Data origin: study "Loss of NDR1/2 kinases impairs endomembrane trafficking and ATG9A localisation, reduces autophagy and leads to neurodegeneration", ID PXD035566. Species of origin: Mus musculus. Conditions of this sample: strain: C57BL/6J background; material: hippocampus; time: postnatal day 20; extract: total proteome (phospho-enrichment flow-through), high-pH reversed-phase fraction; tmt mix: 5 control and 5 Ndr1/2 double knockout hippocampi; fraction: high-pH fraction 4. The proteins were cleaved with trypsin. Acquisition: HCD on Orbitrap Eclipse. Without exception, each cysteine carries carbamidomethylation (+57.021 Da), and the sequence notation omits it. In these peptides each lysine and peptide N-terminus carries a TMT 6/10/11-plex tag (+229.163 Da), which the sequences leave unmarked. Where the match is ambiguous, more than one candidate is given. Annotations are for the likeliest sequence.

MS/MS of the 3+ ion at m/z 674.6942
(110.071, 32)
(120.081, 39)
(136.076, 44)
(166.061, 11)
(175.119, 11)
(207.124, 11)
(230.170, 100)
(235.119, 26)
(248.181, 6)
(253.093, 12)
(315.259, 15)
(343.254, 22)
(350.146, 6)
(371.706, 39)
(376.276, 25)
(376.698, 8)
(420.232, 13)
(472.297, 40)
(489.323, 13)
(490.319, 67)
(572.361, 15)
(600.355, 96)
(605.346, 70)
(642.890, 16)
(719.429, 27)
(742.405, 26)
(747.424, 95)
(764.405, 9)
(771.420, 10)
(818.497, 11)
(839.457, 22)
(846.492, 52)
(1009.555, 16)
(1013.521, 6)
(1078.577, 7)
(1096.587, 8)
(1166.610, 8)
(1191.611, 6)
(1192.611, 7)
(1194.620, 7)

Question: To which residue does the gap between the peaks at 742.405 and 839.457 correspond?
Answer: The gap comes to 97.052. The residue that fits is proline (P), residue mass 97.053.

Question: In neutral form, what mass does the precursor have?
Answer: The calculation (m/z − 1.00728) × 3 returns 2021.061 Da.

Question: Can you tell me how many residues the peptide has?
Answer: 13 amino acid residues.

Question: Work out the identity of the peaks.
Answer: 376.28 is y1; 490.32 is y2; 605.35 is y3; 742.41 is y4; 371.71 is y4^2; 839.46 is y5; 420.23 is y5^2; 1013.52 is y7; 343.25 is b1; 472.30 is b2; 600.36 is b3; 747.42 is b4; 846.49 is b5; 1009.56 is b6; 1096.59 is b7; 1078.58 is b7-H2O; 315.26 is a1; 572.36 is a3; 719.43 is a4; 818.50 is a5; 207.12 is int(PH-CO); 235.12 is int(PH); 253.09 is int(HD); 350.15 is int(PHD); 110.07 is H immonium; 120.08 is F immonium; 136.08 is Y immonium; 230.17 is tag ion

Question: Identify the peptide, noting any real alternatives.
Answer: IEQFVYSSPHDNK
Chance of being right: 99%